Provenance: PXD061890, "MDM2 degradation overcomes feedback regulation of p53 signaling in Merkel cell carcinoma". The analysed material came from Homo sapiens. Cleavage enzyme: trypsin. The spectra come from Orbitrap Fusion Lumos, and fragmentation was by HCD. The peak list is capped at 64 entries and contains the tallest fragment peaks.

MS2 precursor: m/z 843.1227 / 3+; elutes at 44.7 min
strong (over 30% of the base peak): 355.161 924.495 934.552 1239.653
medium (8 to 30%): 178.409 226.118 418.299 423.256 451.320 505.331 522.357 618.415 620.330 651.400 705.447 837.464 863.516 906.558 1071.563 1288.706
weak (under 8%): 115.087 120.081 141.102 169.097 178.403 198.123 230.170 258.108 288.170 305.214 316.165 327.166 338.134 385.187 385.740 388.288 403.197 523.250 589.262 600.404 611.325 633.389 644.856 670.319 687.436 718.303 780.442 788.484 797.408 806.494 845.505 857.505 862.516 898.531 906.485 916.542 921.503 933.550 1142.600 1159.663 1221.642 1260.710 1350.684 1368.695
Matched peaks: [(451.320, "y1 +K[+304.2071]"), (522.357, "y2 +A"), (651.400, "y3 +E"), (780.442, "y4 +E"), (837.464, "y5 +G"), (924.495, "y6 +S"), (1071.563, "y7 +F"), (1142.600, "y8 +A"), (1239.653, "y9 +P"), (620.330, "y9 2+"), (1368.695, "y10 +E"), (797.408, "y12 2+ +PQ"), (418.299, "b1 +[+304.2071]-L"), (505.331, "b2 +S"), (618.415, "b3 +L"), (705.447, "b4 +S"), (806.494, "b5 +T"), (863.516, "b6 +G"), (934.552, "b7 +A"), (1159.663, "b9 +PQ"), (1288.706, "b10 +E"), (633.389, "y3-H2O"), (906.485, "y6-H2O"), (1221.642, "y9-H2O"), (611.325, "y9-H2O 2+"), (1350.684, "y10-H2O"), (600.404, "b3-H2O"), (687.436, "b4-H2O"), (788.484, "b5-H2O"), (845.505, "b6-H2O"), (916.542, "b7-H2O"), (906.558, "a7"), (1260.710, "a10"), (141.102, "AP-CO internal"), (169.097, "AP internal"), (198.123, "PQ-CO internal"), (226.118, "PQ internal"), (258.108, "QE internal"), (316.165, "PAF internal"), (327.166, "TGAP internal"), (355.161, "PQE internal"), (403.197, "PAFS internal"), (523.250, "PQEPA internal"), (589.262, "PAFSGE internal"), (670.319, "PQEPAF internal"), (120.081, "Imm-F"), (305.214, "whole tag")]
Proposed peptides:
- [+304.2071]-LSLSTGAPQEPAFSGEEAK[+304.2071], probability 99%
Calculated monoisotopic mass: 2526.3463 Da
Matched intensity: 89%
Source protein: Lysine-specific demethylase 4B (KDM4B, O94953)
Location: 1038-1056
Species: Homo sapiens